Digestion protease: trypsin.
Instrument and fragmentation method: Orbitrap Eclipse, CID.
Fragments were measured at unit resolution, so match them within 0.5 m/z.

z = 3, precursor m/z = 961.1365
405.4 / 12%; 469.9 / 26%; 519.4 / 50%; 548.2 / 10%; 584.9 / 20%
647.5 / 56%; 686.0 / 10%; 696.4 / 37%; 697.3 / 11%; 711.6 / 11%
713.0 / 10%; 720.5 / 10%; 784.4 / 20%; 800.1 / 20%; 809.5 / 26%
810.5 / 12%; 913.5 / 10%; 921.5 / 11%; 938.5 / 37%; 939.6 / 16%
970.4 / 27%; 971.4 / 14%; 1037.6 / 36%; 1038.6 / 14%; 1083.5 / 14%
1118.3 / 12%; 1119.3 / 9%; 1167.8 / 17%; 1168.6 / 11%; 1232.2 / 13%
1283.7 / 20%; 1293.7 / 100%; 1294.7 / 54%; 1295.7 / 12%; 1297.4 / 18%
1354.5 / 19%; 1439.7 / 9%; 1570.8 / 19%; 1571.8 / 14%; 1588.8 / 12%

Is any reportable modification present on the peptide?
Yes, the peptide carries a TMTpro tag on the N-terminus.

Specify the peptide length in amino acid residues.
It contains 22 residues.

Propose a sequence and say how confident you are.
(tmtpro)-DYIIEVMDSSMPLIGEHVEEDR
ID confidence: 99%

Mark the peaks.
405.4: b4(2+)
519.4: b6(2+)
548.2: y4
584.9: b7(2+)
647.5: y11(2+)
696.4: b3
697.3: b3 iso1
713.0: y12(2+)
784.4: y6
800.1: y14(2+)
809.5: b4
810.5: b4 iso1
913.5: y7
921.5: b5-NH3
938.5: b5
939.6: b5 iso1
970.4: y8
971.4: y8 iso1
1037.6: b6
1038.6: b6 iso1
1083.5: y9
1118.3: b17(2+)
1167.8: b18(2+)
1283.7: b8
1293.7: y11
1294.7: y11 iso1
1354.5: b21(2+)
1439.7: b10-H2O
1570.8: b11-H2O
1571.8: b11-H2O iso1
1588.8: b11

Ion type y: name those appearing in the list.
y4, y6, y7, y8, y9, y11, y12 and y14.

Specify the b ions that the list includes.
b3, b4, b5, b6, b7, b8, b11, b17, b18 and b21.

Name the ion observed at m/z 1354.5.
At m/z 1354.5 the ion is b21(2+), which denotes the first 21 residues (DYIIEVMDSSMPLIGEHVEED), charge 2+.